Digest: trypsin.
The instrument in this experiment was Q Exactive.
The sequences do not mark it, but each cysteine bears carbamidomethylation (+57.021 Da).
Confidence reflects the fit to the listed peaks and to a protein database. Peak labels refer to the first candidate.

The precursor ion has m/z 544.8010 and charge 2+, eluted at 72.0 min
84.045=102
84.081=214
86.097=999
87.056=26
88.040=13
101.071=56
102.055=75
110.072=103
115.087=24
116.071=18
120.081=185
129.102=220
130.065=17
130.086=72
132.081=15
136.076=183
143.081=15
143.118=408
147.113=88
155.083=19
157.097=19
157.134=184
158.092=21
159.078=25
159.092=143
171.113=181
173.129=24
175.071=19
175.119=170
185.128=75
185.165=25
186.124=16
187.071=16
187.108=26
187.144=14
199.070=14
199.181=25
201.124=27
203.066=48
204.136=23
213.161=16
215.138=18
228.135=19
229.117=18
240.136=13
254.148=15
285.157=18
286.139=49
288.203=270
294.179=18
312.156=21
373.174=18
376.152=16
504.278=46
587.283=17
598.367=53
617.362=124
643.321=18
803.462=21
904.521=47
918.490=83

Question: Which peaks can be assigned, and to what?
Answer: 86.097 is imm L/I; 88.040 is imm D; 143.118 is a2; 158.092 is y1-NH3; 171.113 is b2; 175.071 is DS-CO internal; 175.119 is y1; 185.165 is VL-CO internal; 187.108 is SV internal; 187.144 is LT-CO internal; 201.124 is ID-CO internal; 203.066 is DS internal; 213.161 is VL internal; 215.138 is LT internal; 229.117 is ID internal; 286.139 is b3; 288.203 is y2; 373.174 is b4; 504.278 is y4; 617.362 is y5; 803.462 is y7; 918.490 is y8

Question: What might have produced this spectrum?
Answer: GIDSVLTDIR (0.99)

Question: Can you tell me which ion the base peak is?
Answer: The identity of the m/z 86.097 peak is imm L/I: the immonium ion of leucine or isoleucine.

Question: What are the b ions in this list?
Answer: b2, b3 and b4.